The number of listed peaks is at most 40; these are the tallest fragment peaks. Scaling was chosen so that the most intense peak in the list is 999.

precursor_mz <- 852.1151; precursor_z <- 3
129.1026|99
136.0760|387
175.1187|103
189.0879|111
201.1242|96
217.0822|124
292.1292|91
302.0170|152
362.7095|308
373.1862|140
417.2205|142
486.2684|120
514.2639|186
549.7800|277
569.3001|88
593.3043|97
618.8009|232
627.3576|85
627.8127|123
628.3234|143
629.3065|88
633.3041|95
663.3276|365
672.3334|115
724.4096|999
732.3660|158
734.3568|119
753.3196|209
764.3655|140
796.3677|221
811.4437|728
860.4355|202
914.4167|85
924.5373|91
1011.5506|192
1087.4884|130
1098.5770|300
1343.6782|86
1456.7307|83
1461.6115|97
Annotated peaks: 175.1187 (y1 +R); 417.2205 (y3 +NQ); 627.3576 (y5 +PI); 724.4096 (y6 +P); 362.7095 (y6^2); 811.4437 (y7 +S); 924.5373 (y8 +L); 1011.5506 (y9 +S); 629.3065 (b5); 514.2639 (b9^2); 549.7800 (b10^2 +A); 593.3043 (b11^2 +S); 1343.6782 (b13 +SA); 672.3334 (b13^2); 1456.7307 (b14 +L); 796.3677 (b7-NH3); 627.8127 (b12-H2O^2); 663.3276 (b13-H2O^2); 189.0879 (ST internal); 201.1242 (LS internal); 136.0760 (immonium Y)
Best candidate: NIHTYPSTLASSALSSLSPPINQR
Assignment confidence: almost certain
Other candidates: none found
Modified residues: none; Elemental formula: C111H180N32O37; Precursor mass error: +1.9 ppm; Explained intensity: 64%; Bond coverage: 13 of 23; Protein: Muscular LMNA-interacting protein (MLIP, Q5VWP3); Position in protein: 578-601; Observed mass: 2553.323 Da

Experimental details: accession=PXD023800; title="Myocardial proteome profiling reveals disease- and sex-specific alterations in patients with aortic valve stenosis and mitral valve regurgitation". The sample was taken from Homo sapiens. Digestion was done with trypsin. Fragmentation type: HCD.